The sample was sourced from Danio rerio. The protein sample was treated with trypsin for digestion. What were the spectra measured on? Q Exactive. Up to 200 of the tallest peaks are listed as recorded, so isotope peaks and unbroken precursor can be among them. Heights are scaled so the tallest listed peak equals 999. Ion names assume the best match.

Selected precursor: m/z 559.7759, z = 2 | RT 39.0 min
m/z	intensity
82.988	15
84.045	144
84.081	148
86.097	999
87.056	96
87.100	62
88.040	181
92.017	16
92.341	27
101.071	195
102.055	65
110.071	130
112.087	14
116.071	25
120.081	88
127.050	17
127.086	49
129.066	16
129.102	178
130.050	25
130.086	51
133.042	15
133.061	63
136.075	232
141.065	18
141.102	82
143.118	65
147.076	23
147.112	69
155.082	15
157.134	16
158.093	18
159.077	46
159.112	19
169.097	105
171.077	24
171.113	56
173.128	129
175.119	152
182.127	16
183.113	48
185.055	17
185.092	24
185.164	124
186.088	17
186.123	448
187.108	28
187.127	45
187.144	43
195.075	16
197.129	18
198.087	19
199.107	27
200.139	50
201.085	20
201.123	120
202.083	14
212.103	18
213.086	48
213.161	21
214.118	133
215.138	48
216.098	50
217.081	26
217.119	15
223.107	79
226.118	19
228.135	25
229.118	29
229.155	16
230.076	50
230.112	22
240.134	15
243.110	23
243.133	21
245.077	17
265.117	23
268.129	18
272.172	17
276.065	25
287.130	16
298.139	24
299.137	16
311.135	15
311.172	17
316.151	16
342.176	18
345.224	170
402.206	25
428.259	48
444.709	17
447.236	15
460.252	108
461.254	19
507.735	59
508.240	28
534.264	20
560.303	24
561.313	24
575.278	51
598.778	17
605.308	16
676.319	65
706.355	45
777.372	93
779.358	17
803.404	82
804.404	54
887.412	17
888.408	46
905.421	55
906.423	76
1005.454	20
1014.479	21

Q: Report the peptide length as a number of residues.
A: Residues: 10.

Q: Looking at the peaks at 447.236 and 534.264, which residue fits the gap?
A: The separation is 87.028, consistent with serine (S) at residue mass 87.032.

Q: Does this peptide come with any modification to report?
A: No.

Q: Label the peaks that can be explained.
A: 147.112 y1; 447.236 y3; 534.264 y4; 605.308 y5; 706.355 y6; 803.404 y7; 402.206 y7 2+; 1005.454 y9; 201.123 b2; 316.151 b3; 129.102 y1-H2O; 130.086 y1-NH3; 183.113 b2-H2O; 298.139 b3-H2O; 173.128 a2; 84.081 imm K-NH3; 86.097 imm L/I; 88.040 imm D; 110.071 imm H; 136.075 imm Y; 87.100 imm L/I isotope; 804.404 y7 isotope

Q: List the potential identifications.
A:
* ISDPTASHYK | 99%

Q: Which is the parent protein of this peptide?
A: Neural cell adhesion molecule L1 (l1cama, Q6U7I4), residues 983 to 992.

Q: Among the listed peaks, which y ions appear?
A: y1, y3, y4, y5, y6, y7 and y9.